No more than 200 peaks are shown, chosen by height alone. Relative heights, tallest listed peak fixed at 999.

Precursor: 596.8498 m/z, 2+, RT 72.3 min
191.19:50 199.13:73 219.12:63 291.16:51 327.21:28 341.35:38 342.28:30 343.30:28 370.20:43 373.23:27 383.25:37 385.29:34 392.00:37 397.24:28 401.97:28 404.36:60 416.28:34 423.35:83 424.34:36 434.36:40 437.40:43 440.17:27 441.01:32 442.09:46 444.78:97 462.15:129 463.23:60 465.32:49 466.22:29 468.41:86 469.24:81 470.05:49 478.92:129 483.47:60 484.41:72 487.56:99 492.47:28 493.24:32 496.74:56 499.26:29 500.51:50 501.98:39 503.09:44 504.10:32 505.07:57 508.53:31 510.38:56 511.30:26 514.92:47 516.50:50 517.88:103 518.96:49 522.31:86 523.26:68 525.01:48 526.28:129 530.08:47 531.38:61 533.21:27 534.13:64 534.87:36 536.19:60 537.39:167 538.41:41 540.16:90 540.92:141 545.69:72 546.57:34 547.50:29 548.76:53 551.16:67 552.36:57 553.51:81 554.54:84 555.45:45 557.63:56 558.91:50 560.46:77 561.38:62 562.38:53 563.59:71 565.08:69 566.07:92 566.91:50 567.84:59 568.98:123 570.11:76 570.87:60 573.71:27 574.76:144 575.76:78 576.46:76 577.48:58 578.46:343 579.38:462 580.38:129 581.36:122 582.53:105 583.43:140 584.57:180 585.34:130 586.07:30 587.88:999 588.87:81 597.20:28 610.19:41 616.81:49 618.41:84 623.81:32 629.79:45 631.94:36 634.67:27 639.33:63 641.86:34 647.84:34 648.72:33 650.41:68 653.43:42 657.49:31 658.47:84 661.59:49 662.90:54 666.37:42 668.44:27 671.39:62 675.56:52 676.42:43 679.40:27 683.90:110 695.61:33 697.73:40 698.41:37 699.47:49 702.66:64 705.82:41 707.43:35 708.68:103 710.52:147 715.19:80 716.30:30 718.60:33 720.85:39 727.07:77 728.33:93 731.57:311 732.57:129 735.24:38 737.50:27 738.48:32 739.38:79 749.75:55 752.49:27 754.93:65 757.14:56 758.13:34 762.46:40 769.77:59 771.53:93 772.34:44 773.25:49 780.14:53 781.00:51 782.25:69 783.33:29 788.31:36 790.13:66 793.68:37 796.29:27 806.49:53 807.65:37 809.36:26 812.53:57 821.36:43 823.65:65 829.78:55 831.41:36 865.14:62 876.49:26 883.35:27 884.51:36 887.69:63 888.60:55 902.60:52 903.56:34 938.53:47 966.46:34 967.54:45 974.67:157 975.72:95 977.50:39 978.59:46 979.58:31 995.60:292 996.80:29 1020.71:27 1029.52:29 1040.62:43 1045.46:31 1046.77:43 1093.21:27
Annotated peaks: y3 291.16 | y4 404.36 | y6 618.41 | y7 731.57 | y10 974.67 | b2 219.12 | b5 462.15 | b9 902.60 | b7-H2O 658.47 | b8-H2O 771.53 | precursor-H2O++ 587.88 | y7 13C 732.57 | b8-H2O 13C 772.34 | b9 13C 903.56 | y10 13C 975.72
Best candidate: FASGVLTILSGK
Reliability: firm, 98%
Modified residues: none
Explained intensity: 18%
Backbone bonds with an ion: 5 of 11
Residues the ladder does not order: F1-A2, S3-V5, T7-I8, S10-K12

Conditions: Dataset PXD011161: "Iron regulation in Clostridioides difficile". This sample is of Clostridioides difficile 050-P50-2011 origin. Recorded for this sample: material: cells (cytoplasmic proteome); genotype: wild type; treatment: high iron; dose: 15 µM iron; time: exponential growth phase; medium: Clostridium difficile minimal medium (CDMM). The proteins were cleaved with trypsin. Note that the data were acquired on LTQ Orbitrap Elite with CID fragmentation. The fragment scans are low resolution (about ±0.5 m/z).